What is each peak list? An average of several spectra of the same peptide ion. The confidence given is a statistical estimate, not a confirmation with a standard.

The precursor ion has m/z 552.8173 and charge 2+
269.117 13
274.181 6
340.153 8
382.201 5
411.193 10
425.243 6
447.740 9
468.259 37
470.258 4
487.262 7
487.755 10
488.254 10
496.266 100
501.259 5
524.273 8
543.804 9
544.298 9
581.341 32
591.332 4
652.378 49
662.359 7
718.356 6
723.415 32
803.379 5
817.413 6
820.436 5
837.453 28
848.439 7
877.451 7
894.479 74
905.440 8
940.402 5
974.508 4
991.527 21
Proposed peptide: LPGNAAIGHVR (firm, 99%)
Elemental formula: C48H81N17O13; Theoretical neutral mass: 1103.6200 Da; Intensity explained: 86%
Identified fragments: int(PGN) at 269.117, y2 at 274.181, int(PGNA) at 340.153, b4 at 382.201, int(PGNAA) at 411.193, y9++ at 447.740, y4 at 468.259, y10-NH3++ at 487.755, y10-NH3++ isotope at 488.254, y10++ at 496.266, b6 at 524.273, parent-H2O++ at 543.804, parent-NH3++ at 544.298, y5 at 581.341, y6 at 652.378, y7 at 723.415, y8 at 837.453, y9-NH3 at 877.451, y9 at 894.479, y10 at 991.527

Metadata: The sample derives from Zea mays. Fragmented using CID.